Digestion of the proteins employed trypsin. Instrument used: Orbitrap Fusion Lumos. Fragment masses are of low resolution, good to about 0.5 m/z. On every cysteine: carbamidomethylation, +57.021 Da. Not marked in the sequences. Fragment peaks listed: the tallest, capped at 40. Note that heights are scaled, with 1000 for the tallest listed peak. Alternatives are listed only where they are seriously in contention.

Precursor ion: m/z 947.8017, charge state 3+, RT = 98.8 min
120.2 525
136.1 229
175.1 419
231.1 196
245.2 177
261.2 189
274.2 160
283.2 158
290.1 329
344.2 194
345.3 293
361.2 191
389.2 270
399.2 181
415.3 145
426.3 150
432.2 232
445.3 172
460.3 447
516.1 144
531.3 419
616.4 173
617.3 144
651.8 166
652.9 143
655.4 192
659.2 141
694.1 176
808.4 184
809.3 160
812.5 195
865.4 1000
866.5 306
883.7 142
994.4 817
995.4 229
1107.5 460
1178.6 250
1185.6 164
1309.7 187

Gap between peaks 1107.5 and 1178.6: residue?
Gap 71.1: alanine (A), residue mass 71.0.

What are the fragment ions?
120.2 F immonium
136.1 Y immonium
175.1 y1
274.2 y2
290.1 b3
345.3 y3
361.2 a4
389.2 b4
460.3 y4 or b5
531.3 y5 or b6
616.4 b13++
651.8 b14++
808.4 y7
865.4 y8
866.5 y8 13C
994.4 y9
995.4 y9 13C
1107.5 y10
1178.6 y11

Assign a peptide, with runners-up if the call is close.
{"AAFVAAQQGNASDALFTAIEGNYADAVR": "99%"}